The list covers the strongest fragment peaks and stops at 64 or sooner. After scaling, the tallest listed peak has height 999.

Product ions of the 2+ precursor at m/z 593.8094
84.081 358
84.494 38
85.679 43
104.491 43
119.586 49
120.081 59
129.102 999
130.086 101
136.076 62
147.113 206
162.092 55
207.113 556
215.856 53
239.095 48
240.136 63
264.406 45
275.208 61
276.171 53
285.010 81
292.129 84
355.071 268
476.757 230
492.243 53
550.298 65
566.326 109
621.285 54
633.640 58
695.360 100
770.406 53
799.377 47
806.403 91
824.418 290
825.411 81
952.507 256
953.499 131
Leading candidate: SFKEEYQKK
ID confidence: almost certain, 99%
Other contenders: none found
PTMs: none
Elemental formula: C54H83N13O17
Precursor error: +1.1 ppm
Share of listed intensity explained: 77%
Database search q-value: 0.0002
Organism: Anaerostipes caccae
Order taken from the database: Y6-Q7
Annotated peaks:
129.102 y1-H2O
207.113 a2
84.081 imm. K-NH3
824.418 y6
952.507 y7
476.757 y7^2
147.113 y1
566.326 y4
130.086 y1-NH3
695.360 y5
806.403 y6-H2O
292.129 internal-YQ
550.298 y8^2
136.076 imm. Y
275.208 y2
120.081 imm. F
621.285 b5
492.243 b4
276.171 internal-FK

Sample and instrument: Species listed for the study: Anaerostipes caccae and Pseudoramibacter alactolyticus. Experimental condition: material: cells; time: mid-exponential phase. The sample was digested using trypsin. The instrument was Q Exactive, and the fragmentation method was HCD.